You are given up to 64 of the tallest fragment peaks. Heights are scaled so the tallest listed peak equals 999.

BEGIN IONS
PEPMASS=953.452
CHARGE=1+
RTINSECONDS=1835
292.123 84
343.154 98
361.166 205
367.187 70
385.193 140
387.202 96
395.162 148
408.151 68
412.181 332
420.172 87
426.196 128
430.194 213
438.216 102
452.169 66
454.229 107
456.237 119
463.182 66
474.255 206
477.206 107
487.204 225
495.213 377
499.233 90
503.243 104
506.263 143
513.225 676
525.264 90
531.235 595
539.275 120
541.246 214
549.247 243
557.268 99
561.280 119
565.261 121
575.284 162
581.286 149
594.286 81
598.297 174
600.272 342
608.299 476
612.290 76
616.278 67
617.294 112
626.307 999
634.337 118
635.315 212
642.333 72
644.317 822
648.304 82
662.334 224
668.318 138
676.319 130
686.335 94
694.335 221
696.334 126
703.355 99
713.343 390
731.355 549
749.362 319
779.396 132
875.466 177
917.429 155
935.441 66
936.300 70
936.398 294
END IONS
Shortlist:
1. STATSTLSW (99%)
Mods: none | Formula: C41H64N10O16 | Monoisotopic mass: 952.4502 Da | Share of listed intensity explained: 36% | Backbone bonds with an ion: 6 of 8 | Protein: Neurobeachin (NBEA, Q8NFP9) | Residues: 2380-2388 | Observed mass: 952.445 Da
What each peak is: y2 +SW at 292.123, y4 +TL at 506.263, y6 +TS at 694.335, b4 at 361.166, b6 +ST at 549.247, b7 +L at 662.334, b8 +S at 749.362, y3-H2O at 387.202, y5-H2O at 575.284, y6-H2O at 676.319, b4-H2O at 343.154, b5-H2O at 430.194, b6-H2O at 531.235, b7-H2O at 644.317, b8-H2O at 731.355, a7 at 634.337, p-H2O at 935.441, p-NH3 at 936.398

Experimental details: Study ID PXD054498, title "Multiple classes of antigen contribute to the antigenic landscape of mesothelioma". Material from Homo sapiens was analysed. Recorded for this sample: material: pleural effusion cells; clinical group: epithelioid malignant pleural mesothelioma; extract: HLA class I peptides (W6/32 immunoprecipitation). The analysis was done without digesting the sample with a protease. Spectrometer: Bruker Daltonics timsTOF series.